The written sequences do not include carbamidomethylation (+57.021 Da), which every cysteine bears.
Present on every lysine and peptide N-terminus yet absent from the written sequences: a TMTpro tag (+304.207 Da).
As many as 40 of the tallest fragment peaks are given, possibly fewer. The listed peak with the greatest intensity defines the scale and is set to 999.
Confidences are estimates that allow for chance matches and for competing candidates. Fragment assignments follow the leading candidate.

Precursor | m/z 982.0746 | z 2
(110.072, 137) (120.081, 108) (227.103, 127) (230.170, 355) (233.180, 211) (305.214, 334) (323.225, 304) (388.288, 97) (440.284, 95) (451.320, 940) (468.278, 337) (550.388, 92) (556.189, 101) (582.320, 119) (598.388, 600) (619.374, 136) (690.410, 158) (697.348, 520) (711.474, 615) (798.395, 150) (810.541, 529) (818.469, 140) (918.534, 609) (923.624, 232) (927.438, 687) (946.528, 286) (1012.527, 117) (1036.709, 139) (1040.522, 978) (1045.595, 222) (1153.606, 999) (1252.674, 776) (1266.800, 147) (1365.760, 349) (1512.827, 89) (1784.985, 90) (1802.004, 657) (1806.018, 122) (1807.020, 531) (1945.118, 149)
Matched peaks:
Imm-F 120.08
intact tag 305.21
a1 440.28
y1 451.32
b1 468.28
b2 582.32
y2 598.39
b3 697.35
y3 711.47
b4 798.40
y4 810.54
y5 923.62
b5 927.44
a6 1012.53
y6 1036.71
b6 1040.52
b7 1153.61
b8 1252.67
y8 1266.80
b9 1365.76
b10 1512.83
Ranked matches:
1. YNDTELIVLFK, probability 99%
Mods: only the fixed ones | Elemental formula: C80[13C]14H149N15[15N]4O25 | Explained intensity: 66% | Backbone bonds with an ion: 10 of 10 | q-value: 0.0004 | From protein: Lupus La protein (SSB, A0A9F2R6I9) | Protein positions: 175-185 | Measured neutral mass: 1962.135 Da | Stretches of unproven order: none

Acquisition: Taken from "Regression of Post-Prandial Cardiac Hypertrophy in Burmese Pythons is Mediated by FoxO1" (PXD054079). The sample was prepared from Python bivittatus. Experimental condition: material: heart ventricle tissue; mixed: pooled feeding timepoints (TMT multiplex). The proteins underwent trypsin digestion. The measurements were made on Q Exactive HF-X. Fragments with a clear isotope pattern were recalculated as singly charged ions.